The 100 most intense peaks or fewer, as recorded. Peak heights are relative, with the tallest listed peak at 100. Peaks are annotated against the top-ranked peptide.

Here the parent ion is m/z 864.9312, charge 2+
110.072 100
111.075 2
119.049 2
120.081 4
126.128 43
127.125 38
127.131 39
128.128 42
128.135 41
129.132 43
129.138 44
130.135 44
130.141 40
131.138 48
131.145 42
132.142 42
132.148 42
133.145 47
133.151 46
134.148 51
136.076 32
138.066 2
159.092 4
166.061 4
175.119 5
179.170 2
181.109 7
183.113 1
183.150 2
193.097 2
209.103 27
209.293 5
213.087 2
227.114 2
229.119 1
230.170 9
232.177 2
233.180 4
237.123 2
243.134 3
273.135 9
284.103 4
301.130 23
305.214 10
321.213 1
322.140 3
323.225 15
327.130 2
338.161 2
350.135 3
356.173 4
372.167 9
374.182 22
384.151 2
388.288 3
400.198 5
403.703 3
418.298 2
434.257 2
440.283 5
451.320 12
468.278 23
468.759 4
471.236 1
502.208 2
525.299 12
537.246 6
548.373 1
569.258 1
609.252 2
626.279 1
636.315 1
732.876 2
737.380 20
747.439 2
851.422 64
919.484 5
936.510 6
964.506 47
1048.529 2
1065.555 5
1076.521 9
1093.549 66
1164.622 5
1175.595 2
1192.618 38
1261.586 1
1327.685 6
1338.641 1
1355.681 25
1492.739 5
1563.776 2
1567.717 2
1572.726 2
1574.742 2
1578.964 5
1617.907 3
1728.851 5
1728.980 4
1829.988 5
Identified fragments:
- 110.072: immonium H
- 111.075: immonium H iso1
- 120.081: immonium F
- 126.128: tag reporter
- 127.125: tag reporter
- 127.131: tag reporter
- 128.128: tag reporter
- 128.135: tag reporter
- 129.132: tag reporter
- 129.138: tag reporter
- 130.135: tag reporter
- 130.141: tag reporter
- 131.138: tag reporter
- 131.145: tag reporter
- 132.142: tag reporter
- 132.148: tag reporter
- 133.145: tag reporter
- 133.151: tag reporter
- 134.148: tag reporter
- 136.076: immonium Y
- 181.109: int(HA-CO)
- 209.103: int(HA)
- 213.087: int(PD)
- 229.119: int(EV)
- 237.123: y2
- 243.134: int(IE)
- 273.135: int(YH-CO)
- 301.130: int(YH)
- 305.214: whole tag
- 327.130: int(PDN)
- 356.173: y3-H2O
- 372.167: int(YHA)
- 374.182: y3
- 384.151: int(GPDN)
- 400.198: int(VYH)
- 440.283: a1
- 468.278: b1
- 471.236: int(VYHA)
- 525.299: b2
- 537.246: y4
- 569.258: int(PDNIE)
- 636.315: y5
- 737.380: b4
- 851.422: b5
- 936.510: a6
- 964.506: b6
- 1065.555: a7
- 1076.521: b7-NH3
- 1093.549: b7
- 1164.622: a8
- 1175.595: b8-NH3
- 1192.618: b8
- 1261.586: y11
- 1327.685: a9
- 1355.681: b9
- 1492.739: b10
- 1563.776: b11
- 1728.851: p
Candidate peptides:
* (tmtpro)-YGPDNIEVYHAF | 99%
Mods: a TMTpro tag on the N-terminus | Calculated monoisotopic mass: 1727.8480 Da | Precursor error: -0.1 ppm | Explained intensity: 90% | Bonds covered: 10 of 11 | Protein's organism: Python bivittatus

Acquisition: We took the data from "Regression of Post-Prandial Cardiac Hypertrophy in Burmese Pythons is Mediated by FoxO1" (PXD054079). Species sampled: Python bivittatus. Conditions of this sample: material: heart ventricle tissue; mixed: pooled feeding timepoints (TMT multiplex). The sample was digested using trypsin. Instrument: Q Exactive HF-X. Where isotope peaks gave a fragment's charge, it was converted to its singly charged m/z.